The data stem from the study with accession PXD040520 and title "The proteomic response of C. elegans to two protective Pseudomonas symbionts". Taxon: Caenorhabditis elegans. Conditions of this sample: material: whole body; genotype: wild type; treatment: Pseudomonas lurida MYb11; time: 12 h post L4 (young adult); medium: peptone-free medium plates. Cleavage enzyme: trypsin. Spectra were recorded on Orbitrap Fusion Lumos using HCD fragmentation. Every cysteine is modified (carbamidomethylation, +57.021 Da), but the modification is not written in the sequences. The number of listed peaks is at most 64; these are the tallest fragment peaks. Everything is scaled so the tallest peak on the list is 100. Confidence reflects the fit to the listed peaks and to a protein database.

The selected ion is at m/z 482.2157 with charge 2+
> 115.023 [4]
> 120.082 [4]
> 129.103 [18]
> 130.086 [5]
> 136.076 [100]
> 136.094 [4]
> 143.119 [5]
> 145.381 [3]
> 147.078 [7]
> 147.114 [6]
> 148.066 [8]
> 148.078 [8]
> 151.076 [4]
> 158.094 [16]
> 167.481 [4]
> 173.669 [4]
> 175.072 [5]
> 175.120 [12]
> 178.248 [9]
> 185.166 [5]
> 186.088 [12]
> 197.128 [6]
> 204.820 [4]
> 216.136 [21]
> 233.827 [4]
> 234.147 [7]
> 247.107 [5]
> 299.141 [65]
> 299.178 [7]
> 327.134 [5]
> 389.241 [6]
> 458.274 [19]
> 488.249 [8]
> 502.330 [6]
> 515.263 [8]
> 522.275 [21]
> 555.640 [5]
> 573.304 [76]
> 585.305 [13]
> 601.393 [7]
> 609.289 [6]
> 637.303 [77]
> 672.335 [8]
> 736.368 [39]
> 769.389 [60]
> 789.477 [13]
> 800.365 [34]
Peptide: YYDSM[Oxidation]IR
Confidence: 0.98
Error: +0.1 ppm
Matched intensity: 60%
Protein match: PCI domain-containing protein (rpn-5, Q19324)
Residues: 251-257
Species: Caenorhabditis elegans
Order not fixed by the main ion series: S4-I6
Labelled peaks:
ion	m/z
imm Y	136.08
y5	637.30
y5-CH4SO	573.30
a2	299.14
y6-CH4SO	736.37
y6	800.37
y4	522.28
y4-CH4SO	458.27
y1-NH3	158.09
y1	175.12
b2	327.13
Looks chimeric with: SSSTVIIEK/2 at m/z 482.27, with y1 147.11, b2 175.07, y3 389.24, y4 502.33, y5 601.39, y7 789.48